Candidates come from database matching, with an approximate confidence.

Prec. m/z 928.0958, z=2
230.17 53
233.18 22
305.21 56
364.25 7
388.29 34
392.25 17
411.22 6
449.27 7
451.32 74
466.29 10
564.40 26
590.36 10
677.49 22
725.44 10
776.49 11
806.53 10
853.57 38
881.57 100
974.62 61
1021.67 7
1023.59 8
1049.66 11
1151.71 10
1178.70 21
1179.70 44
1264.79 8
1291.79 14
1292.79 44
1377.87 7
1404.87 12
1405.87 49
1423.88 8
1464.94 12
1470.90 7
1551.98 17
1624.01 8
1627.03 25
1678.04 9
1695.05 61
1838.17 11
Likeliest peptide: [TMTpro]-SGK[TMTpro]PAELLK[TMTpro] (prob. 99%)
Mods: a TMTpro tag on the N-terminus, a TMTpro tag on K3 and a TMTpro tag on K9
Calculated monoisotopic mass: 1854.1760 Da
Precursor mass error: +0.6 ppm
Matched intensity: 50%
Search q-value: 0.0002
Protein match: Transketolase (Tkt, P40142)
Protein positions: 595-603
Residues whose order the peaks leave open: P4-A5
Peaks accounted for:
230.17 53 n/a
233.18 22 n/a
305.21 56 tag ion
364.25 7 a1+
388.29 34 n/a
392.25 17 b1+
411.22 6 internal PAEL
449.27 7 b2+
451.32 74 y1+
466.29 10 n/a
564.40 26 y2+
590.36 10 n/a
677.49 22 y3+
725.44 10 n/a
776.49 11 n/a
806.53 10 y4+
853.57 38 a3+
881.57 100 b3+
974.62 61 y6+
1021.67 7 a5+
1023.59 8 n/a
1049.66 11 b5+
1151.71 10 n/a
1178.70 21 b6+
1179.70 44 n/a
1264.79 8 n/a
1291.79 14 b7+
1292.79 44 n/a
1377.87 7 n/a
1404.87 12 b8+
1405.87 49 n/a
1423.88 8 n/a
1464.94 12 n/a
1470.90 7 n/a
1551.98 17 n/a
1624.01 8 n/a
1627.03 25 n/a
1678.04 9 n/a
1695.05 61 n/a
1838.17 11 n/a

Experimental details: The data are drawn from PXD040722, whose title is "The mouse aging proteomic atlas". The sample under study is from Mus musculus. Conditions of this sample: strain: C57BL/6J; genotype: wild type; mixed in run: ages 6, 15, 24 and 30 months. Digestion: trypsin. The data come from Orbitrap Fusion Lumos.